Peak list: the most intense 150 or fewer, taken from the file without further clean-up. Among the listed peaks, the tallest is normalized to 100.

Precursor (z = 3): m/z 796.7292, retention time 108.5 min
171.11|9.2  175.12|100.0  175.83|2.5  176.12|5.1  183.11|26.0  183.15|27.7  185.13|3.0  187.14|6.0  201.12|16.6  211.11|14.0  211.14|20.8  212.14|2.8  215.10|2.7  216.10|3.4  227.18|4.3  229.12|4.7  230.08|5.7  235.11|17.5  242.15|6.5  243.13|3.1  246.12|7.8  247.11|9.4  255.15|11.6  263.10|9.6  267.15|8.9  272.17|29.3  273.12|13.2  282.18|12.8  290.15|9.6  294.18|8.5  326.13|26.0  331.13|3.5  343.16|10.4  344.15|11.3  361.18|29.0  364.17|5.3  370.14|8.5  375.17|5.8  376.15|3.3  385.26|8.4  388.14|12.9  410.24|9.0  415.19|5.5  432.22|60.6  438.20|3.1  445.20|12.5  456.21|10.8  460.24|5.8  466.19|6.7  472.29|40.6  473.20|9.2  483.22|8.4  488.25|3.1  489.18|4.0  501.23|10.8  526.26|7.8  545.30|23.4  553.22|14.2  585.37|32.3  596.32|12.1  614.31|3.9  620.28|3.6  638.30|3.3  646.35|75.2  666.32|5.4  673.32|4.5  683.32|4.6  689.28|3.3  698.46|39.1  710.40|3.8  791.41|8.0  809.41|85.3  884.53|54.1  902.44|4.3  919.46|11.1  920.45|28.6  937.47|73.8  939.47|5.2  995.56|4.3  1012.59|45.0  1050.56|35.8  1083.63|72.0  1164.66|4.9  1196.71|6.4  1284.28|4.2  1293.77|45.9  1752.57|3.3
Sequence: EVDFFSIGTNDLIQYTLAADR
Est. probability: 0.99
Alternative assignments: none in contention
Chemical formula: C107H162N26O36; Share of listed intensity explained: 50%; Bonds covered: 11 of 20; Order taken from the database: E1-V2, F4-L12
Matched peaks: y(1) +R = 175.12, y(2) +D = 290.15, y(3) +A = 361.18, y(4) +A = 432.22, y(5) +L = 545.30, y(6) +T = 646.35, y(7) +Y = 809.41, y(8) +Q = 937.47, y(9) +I = 1050.56, b(2) +EV = 229.12, b(3) +D = 344.15, y(2)-17 = 273.12, y(4)-17 = 415.19, y(7)-18 = 791.41, y(8)-18 = 919.46, y(8)-17 = 920.45, b(2)-18 = 211.11, b(3)-18 = 326.13, b(4)-18 = 473.20, a(2) = 201.12, internal LA = 185.13, internal VD = 215.10, internal TN = 216.10, internal LI = 227.18, internal ND = 230.08, internal FS = 235.11, internal IQ = 242.15, internal DF = 263.10, internal TND = 331.13, internal NDL = 343.16, internal GTND = 388.14, y(1) iso1 = 176.12
Another precursor seems to contribute: GLEPLAQWLLSLPR/2 at m/z 796.96, with b(2) = 171.11, y(2) = 272.17, y(3) = 385.26, y(4) = 472.29, y(5) = 585.37, y(6) = 698.46, y(7) = 884.53, y(8) = 1012.59, y(9) = 1083.63, y(10) = 1196.71, y(11) = 1293.77

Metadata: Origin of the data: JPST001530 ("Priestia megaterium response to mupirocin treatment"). Sample from Priestia megaterium NBRC 15308 = ATCC 14581. Conditions of this sample: strain: NBRC 15308 (ATCC 14581). Cleavage enzyme: trypsin. Measured on Q Exactive.